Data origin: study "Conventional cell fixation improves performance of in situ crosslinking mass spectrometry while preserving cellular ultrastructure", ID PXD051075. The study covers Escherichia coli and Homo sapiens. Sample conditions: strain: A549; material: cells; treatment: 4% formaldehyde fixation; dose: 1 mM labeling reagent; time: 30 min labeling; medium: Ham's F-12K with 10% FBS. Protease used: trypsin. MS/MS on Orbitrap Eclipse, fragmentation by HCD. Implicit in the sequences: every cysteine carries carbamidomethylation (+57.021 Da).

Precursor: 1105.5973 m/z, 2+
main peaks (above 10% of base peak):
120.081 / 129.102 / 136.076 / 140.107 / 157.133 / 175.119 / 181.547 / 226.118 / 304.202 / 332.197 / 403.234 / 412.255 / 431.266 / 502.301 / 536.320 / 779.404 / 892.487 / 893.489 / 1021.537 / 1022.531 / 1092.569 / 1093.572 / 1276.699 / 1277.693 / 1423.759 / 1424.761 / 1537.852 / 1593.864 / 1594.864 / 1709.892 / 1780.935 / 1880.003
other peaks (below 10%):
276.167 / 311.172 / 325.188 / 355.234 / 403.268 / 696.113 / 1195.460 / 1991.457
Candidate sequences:
1. K(prop)FVADGIFK(prop)AELNEFLTR | 90%
PTMs: propionylation on K1 and propionylation on K9 | Explained intensity: 41% | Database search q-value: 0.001 | Source protein: Small ribosomal subunit protein uS3 (RPS3, P23396) | Protein positions: 10-27 | Species: Homo sapiens | Observed mass: 2209.180 Da
Annotated peaks: 175.119 (y1) | 276.167 (y2) | 536.320 (y4) | 779.404 (y6) | 892.487 (y7) | 1021.537 (y8) | 1092.569 (y9) | 1276.699 (y10) | 1423.759 (y11) | 1593.864 (y13) | 332.197 (b2) | 431.266 (b3) | 502.301 (b4) | 157.133 (a1) | 304.202 (a2) | 403.268 (a3) | 403.234 (internal FK(prop)A) | 120.081 (imm. F)